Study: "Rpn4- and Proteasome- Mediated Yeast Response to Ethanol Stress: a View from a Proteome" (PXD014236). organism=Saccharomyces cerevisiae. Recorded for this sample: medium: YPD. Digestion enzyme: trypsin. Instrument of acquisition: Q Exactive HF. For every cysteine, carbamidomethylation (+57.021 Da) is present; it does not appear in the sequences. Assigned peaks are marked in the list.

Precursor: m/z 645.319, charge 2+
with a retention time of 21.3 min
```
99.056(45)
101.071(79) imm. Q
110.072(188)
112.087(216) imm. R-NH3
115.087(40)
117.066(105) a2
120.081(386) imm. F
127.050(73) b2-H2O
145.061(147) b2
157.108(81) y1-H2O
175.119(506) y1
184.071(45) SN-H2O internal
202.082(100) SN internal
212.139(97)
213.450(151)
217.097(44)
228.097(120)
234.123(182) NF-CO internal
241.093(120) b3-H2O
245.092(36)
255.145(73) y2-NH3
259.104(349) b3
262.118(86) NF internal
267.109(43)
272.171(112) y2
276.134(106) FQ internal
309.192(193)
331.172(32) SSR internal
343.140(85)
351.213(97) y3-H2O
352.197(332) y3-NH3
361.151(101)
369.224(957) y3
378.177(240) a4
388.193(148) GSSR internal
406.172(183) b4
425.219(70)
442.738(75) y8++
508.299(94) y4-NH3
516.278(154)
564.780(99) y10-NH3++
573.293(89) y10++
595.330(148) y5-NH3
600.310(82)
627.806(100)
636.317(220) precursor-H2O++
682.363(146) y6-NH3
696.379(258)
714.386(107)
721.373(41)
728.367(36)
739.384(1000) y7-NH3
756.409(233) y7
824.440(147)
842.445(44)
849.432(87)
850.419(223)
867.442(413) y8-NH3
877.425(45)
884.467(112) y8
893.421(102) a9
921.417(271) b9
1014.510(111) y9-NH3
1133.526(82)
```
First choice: GSNFQGSSRPPR (prob. 99%)
Molecular formula: C53H84N20O18
Intensity explained: 75%
Cleavages seen: 7 of 11
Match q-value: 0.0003
Taxon: Saccharomyces cerevisiae
Measured neutral mass: 1288.623 Da